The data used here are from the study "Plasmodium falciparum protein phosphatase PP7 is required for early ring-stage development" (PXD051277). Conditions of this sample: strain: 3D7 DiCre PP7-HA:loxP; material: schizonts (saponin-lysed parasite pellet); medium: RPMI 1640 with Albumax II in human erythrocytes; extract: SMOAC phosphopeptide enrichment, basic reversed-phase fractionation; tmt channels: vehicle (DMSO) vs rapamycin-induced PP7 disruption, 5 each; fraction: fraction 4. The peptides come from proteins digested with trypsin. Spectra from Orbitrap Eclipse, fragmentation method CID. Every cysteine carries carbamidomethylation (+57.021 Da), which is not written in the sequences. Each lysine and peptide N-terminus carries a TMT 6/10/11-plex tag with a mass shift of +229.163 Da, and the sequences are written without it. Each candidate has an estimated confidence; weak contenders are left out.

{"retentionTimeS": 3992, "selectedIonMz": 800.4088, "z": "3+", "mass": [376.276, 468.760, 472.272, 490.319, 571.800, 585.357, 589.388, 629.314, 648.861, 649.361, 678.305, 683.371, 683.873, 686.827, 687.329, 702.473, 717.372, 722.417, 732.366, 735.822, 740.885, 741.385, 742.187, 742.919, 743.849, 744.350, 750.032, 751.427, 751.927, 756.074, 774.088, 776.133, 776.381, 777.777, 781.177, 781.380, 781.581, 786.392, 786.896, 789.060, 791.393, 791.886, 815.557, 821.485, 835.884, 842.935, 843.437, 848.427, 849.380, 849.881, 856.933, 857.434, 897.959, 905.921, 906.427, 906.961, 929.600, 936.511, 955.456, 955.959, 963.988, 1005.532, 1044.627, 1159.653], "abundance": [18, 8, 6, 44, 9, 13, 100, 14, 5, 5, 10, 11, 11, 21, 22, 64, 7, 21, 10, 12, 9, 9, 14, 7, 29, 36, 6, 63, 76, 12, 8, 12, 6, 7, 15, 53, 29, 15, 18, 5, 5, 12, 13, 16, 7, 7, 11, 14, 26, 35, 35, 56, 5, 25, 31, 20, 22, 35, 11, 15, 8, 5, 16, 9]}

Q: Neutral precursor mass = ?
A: 2398.205 Da, which is the difference m/z − 1.00728 multiplied by 3.

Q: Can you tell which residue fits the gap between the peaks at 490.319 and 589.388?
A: Peak-to-peak difference 99.069; matches valine (V), residue mass 99.068.

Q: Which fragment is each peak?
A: 376.276 is y1, 490.319 is y2, 589.388 is y3, 702.473 is y4, 815.557 is y5, 929.600 is y6, 1044.627 is y7, 1159.653 is y8, 648.861 is y9²⁺, 732.366 is y10²⁺, 472.272 is b2, 585.357 is b3, 722.417 is b4, 821.485 is b5, 936.511 is b6, 468.760 is b6²⁺, 678.305 is b9²⁺, 735.822 is b10²⁺, 849.380 is b12²⁺, 905.921 is b13²⁺, 955.456 is b14²⁺, 683.371 is y10-H3PO4²⁺, 740.885 is y11-H3PO4²⁺, 955.959 is y14-NH3²⁺, 1005.532 is b7-H3PO4, 571.800 is b8-H3PO4²⁺, 629.314 is b9-H3PO4²⁺, 686.827 is b10-H3PO4²⁺, 743.849 is b11-H3PO4²⁺, 856.933 is b13-H3PO4²⁺, 649.361 is y9²⁺ isotope, 683.873 is y10-H3PO4²⁺ isotope, 687.329 is b10-H3PO4²⁺ isotope, 741.385 is y11-H3PO4²⁺ isotope, 744.350 is b11-H3PO4²⁺ isotope, 849.881 is b12²⁺ isotope, 857.434 is b13-H3PO4²⁺ isotope, 906.427 is b13²⁺ isotope

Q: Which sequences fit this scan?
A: QNIHVDS[Phospho]HDDNLIVNK
Conf.: 0.99
Close rivals: nothing close

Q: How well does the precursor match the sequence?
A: The deviation from the calculated m/z of 800.4089 is -0.1 ppm.